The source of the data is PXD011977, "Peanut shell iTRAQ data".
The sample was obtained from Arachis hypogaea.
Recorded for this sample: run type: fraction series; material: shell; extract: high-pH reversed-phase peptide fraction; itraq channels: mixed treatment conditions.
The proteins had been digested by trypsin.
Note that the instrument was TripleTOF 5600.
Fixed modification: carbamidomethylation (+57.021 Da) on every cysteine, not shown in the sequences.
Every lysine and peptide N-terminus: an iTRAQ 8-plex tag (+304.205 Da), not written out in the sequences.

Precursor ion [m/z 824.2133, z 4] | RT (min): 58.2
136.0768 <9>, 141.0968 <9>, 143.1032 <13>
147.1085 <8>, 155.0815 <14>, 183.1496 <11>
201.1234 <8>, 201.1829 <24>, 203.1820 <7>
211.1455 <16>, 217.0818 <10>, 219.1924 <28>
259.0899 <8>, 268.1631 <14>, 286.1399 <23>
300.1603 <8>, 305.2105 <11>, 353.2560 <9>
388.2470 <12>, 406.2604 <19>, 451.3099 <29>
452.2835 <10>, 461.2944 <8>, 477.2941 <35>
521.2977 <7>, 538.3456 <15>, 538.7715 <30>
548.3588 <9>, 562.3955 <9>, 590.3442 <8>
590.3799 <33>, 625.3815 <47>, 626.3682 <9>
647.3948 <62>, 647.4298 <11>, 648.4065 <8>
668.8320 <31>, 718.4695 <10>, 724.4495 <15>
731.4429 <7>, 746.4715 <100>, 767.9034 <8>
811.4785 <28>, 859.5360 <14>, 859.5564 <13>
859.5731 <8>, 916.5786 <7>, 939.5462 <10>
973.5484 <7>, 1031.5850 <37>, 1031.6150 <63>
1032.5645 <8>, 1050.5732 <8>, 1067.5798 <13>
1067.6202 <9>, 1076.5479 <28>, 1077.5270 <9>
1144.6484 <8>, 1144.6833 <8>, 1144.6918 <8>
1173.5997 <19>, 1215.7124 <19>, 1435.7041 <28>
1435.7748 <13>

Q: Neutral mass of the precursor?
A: That works out to 3292.824 Da: (m/z − 1.00728) × 4.

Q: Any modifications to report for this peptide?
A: No, there is none to report.

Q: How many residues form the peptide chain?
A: It contains 28 residues.

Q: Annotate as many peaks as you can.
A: 451.3099 = y1, 538.3456 = y2, 625.3815 = y3, 724.4495 = y4, 811.4785 = y5, 939.5462 = y6, 1067.5798 = y7, 406.2604 = b1, 477.2941 = b2, 590.3799 = b3, 647.3948 = b4, 746.4715 = b5, 859.5564 = b6, 916.5786 = b7, 1031.6150 = b8, 1144.6918 = b9, 1215.7124 = b10, 1050.5732 = y7-17, 973.5484 = y17-18(2+), 1435.7748 = y27-18(2+), 562.3955 = a3, 155.0815 = GP internal, 183.1496 = PL-28 internal, 211.1455 = PL internal, 217.0818 = DT internal, 268.1631 = GPL internal, 286.1399 = LGD internal, 452.2835 = PLIQ internal, 305.2105 = intact tag

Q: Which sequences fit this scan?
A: TAIGVLGDLADTLGSSAGPLIQQSVSSK
Confidence: 0.99

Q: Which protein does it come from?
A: Importin N-terminal domain-containing protein (Ahy_B03g064605, A0A444ZZX6), residues 894 to 921; it is shared, with other genes numbering 1.

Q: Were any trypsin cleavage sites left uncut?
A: There are none.

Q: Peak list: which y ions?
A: y1, y2, y3, y4, y5, y6 and y7.